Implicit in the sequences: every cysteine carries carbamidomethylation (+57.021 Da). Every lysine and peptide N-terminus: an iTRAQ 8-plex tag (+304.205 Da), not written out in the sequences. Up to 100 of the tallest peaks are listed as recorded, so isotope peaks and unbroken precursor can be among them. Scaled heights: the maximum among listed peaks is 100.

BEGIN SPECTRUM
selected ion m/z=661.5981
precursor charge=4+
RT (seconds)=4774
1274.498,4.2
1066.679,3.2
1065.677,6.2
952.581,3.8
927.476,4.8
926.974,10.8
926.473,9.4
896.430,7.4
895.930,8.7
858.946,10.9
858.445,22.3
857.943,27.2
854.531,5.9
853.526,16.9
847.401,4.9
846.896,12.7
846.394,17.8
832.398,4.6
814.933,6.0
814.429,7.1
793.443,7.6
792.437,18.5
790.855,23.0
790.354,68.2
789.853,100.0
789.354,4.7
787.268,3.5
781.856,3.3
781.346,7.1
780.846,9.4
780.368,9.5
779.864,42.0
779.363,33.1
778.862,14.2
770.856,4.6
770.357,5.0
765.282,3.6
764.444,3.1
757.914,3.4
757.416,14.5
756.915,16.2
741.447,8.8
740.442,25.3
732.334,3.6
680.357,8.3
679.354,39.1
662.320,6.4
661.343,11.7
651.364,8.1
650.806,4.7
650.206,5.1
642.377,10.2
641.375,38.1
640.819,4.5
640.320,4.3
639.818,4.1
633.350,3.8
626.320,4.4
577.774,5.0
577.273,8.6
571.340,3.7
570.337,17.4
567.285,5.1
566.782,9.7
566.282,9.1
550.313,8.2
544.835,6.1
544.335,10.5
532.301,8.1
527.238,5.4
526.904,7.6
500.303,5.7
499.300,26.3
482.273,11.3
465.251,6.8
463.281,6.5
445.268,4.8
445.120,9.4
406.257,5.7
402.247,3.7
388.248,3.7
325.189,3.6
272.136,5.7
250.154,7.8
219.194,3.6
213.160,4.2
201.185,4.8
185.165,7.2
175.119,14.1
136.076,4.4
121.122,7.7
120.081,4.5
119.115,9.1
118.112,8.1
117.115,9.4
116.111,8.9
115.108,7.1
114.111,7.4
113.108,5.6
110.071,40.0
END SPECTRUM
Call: TGSEIHSDFYDIVLVAAPLNR, carrying a sodium ion in place of a proton (+21.982 Da) at an undetermined site - fairly confident, 90%
Observed mass: 2642.363 Da
Labelled peaks:
y1: 175.119
y3: 402.247
y4: 499.300
y4++: 250.154
y5: 570.337
y6: 641.375
y7: 740.442
y8: 853.526
y9: 952.581
y10: 1065.677
y13++: 756.915
y14++: 814.429
y15++: 857.943
y16++: 926.473
b1: 406.257
b2: 463.281
b3: 550.313
b4: 679.354
b5: 792.437
b6++: 465.251
b8++: 566.282
b9++: 639.818
b11++: 789.853
b12++: 846.394
b13++: 895.930
y2-NH3: 272.136
y4-NH3: 482.273
b2-H2O: 445.268
b3-H2O: 532.301
b11-H2O++: 780.846
a4: 651.364
a5: 764.444
int. IV-CO: 185.165
int. IV: 213.160
int. PLN: 325.189
immonium H: 110.071
immonium Y: 136.076
tag reporter: 113.108
tag reporter: 114.111
tag reporter: 115.108
tag reporter: 116.111
tag reporter: 117.115
tag reporter: 118.112
tag reporter: 119.115
tag reporter: 121.122
y4 isotope: 500.303
b8++ isotope: 566.782
b8++ 2nd isotope: 567.285
y5 isotope: 571.340
b9++ isotope: 640.320
b9++ 2nd isotope: 640.819
y6 isotope: 642.377
b4 isotope: 680.357
y7 isotope: 741.447
y13++ isotope: 757.416
y13++ 2nd isotope: 757.914
b11-H2O++ isotope: 781.346
b11-H2O++ 2nd isotope: 781.856
b11++ isotope: 790.354
b11++ 2nd isotope: 790.855
b5 isotope: 793.443
y14++ isotope: 814.933
b12++ isotope: 846.896
b12++ 2nd isotope: 847.401
y8 isotope: 854.531
y15++ isotope: 858.445
y15++ 2nd isotope: 858.946
b13++ isotope: 896.430
y16++ isotope: 926.974
y16++ 2nd isotope: 927.476
y10 isotope: 1066.679

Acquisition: Sampled organism(s): Rattus rattus. Sample details: material: INS-1E insulinoma cells; strain: INS-1E. Peptides were produced with trypsin as the protease. Instrument and fragmentation method: LTQ Orbitrap Velos, HCD.